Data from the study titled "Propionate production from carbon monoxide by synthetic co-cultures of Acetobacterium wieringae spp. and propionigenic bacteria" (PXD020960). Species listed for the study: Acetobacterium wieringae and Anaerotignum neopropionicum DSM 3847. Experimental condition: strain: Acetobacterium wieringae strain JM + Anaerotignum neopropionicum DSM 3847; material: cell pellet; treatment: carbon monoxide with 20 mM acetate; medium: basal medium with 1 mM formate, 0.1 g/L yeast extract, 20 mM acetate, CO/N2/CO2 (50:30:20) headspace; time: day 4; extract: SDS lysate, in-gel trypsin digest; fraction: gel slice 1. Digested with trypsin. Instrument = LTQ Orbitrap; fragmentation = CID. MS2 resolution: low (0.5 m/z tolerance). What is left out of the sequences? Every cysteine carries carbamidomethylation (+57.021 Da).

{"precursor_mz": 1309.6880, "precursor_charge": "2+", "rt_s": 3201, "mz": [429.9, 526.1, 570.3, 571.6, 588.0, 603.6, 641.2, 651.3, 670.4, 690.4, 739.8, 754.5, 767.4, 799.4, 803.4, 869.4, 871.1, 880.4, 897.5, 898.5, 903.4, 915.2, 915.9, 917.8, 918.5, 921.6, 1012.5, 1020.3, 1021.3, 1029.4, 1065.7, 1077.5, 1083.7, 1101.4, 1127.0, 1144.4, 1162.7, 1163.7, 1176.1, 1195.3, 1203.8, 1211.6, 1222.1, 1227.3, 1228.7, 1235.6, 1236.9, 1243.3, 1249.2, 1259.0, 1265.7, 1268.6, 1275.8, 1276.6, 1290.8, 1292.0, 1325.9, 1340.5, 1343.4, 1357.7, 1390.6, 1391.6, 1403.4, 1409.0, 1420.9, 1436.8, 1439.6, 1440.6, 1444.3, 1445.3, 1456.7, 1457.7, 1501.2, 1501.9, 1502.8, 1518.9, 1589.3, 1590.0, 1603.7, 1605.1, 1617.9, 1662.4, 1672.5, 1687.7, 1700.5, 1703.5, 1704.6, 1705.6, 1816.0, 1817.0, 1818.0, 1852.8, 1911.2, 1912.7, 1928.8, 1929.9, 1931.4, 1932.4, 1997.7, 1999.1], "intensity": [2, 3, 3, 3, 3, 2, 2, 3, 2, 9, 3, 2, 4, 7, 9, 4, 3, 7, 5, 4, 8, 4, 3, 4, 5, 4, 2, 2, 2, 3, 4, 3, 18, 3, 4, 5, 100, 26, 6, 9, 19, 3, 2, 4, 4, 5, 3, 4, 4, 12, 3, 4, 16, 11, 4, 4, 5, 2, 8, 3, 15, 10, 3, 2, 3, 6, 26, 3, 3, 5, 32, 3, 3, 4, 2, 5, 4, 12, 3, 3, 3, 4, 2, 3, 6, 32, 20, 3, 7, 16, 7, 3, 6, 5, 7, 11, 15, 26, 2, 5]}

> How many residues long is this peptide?
24 amino acid residues.

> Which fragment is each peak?
603.6 y5, 690.4 y6 +S, 803.4 y7 +I, 918.5 y8 +D, 1065.7 y9 +F, 1162.7 y10 +P, 1275.8 y11 +L, 1390.6 y12 +D, 1518.9 y13 +Q, 1590.0 y14 +A, 1703.5 y15 +N, 1817.0 y16 +I, 1203.8 y22^2, 1228.7 b12, 1456.7 b14 +DL, 1816.0 b17 +PFD, 1501.9 y13-17, 570.3 b6-18, 670.4 b7-17, 897.5 b9-18, 1012.5 b10-17, 1083.7 b11-17, 1211.6 b12-17, 1439.6 b14-17, 1999.1 b19-17, 1163.7 y10 M+1, 1276.6 y11 M+1, 1391.6 y12 M+1, 1440.6 b14-17 M+1, 1457.7 b14 M+1, 1502.8 y13-17 M+1, 1704.6 y15 M+1, 1818.0 y16 M+1

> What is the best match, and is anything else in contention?
1) VIGNGFVDINAQDLPFDISDLDIK [good, 90%]

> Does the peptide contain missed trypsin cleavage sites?
None were missed.

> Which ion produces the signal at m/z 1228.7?
The signal at m/z 1228.7 is annotated b12: the first 12 residues (VIGNGFVDINAQ), charge 1+.